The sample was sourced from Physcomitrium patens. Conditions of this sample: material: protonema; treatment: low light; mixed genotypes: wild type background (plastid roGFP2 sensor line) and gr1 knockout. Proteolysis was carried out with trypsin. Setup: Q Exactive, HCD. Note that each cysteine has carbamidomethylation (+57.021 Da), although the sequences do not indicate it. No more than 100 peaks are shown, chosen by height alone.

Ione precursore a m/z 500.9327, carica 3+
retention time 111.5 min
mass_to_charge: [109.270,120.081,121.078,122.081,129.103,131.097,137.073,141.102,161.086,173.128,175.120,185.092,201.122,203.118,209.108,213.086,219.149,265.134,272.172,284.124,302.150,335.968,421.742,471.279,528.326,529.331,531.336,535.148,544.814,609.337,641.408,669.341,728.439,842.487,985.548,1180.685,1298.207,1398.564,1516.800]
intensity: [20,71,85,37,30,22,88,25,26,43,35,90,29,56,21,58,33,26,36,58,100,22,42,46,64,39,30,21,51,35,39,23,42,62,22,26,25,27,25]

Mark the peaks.
Imm-F	120.08
int. SI-CO	173.13
y1	175.12
a2	185.09
int. SI	201.12
b2	213.09
y2	272.17
b3	284.12
y7^2	421.74
y8^2	471.28
y4	528.33
y4 isotope	529.33
y9^2	544.81
y10^2	609.34
y5	641.41
y6	728.44
y7	842.49

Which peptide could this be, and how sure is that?
DPAEFVNSIQKPR
Certainty: secure, 99%

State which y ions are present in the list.
y1, y2, y4, y5, y6, y7, y8, y9 and y10.